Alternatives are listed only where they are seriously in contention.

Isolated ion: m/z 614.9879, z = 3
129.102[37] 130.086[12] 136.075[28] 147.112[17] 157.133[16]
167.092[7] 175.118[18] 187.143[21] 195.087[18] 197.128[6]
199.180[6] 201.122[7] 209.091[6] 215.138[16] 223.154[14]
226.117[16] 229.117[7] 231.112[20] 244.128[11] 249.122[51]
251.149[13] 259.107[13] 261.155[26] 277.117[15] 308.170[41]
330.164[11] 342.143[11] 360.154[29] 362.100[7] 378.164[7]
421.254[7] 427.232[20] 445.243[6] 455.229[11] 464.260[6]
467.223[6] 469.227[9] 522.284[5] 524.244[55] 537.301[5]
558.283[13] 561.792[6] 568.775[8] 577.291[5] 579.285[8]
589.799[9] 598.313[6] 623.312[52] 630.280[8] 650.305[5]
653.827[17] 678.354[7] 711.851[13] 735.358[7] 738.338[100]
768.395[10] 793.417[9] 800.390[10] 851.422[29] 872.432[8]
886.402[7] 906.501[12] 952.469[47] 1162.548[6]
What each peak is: 147.112 = y(1); 261.155 = y(2); 537.301 = y(4); 793.417 = y(6); 906.501 = y(7); 522.284 = y(8)(2+); 711.851 = y(11)(2+); 768.395 = y(12)(2+); 558.283 = y(13)(3+); 577.291 = y(14)(3+); 308.170 = b(3); 421.254 = b(4); 800.390 = b(7); 469.227 = b(8)(2+); 589.799 = b(10)(2+); 653.827 = b(11)(2+); 735.358 = b(12)(2+); 129.102 = y(1)-H2O; 130.086 = y(1)-NH3; 244.128 = y(2)-NH3; 445.243 = y(7)-NH3(2+); 330.164 = ISE internal; 467.223 = HISE internal; 136.075 = immonium Y
ID: LGHISEYHLQQYINK
Estimated probability: 99%
Modified residues: none
Calculated monoisotopic mass: 1841.9424 Da
Mass error: -0.3 ppm
Intensity explained: 32%
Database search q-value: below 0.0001
Species: Sparus aurata
Precursor neutral mass: 1841.942 Da

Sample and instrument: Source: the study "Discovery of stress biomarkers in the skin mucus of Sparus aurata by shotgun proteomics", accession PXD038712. Sample origin: Sparus aurata. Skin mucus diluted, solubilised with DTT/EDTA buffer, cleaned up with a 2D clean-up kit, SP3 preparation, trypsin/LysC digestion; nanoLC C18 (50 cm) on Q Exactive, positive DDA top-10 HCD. Sample details: material: skin mucus; treatment: hypoxia. The protease used was trypsin. MS used: Q Exactive.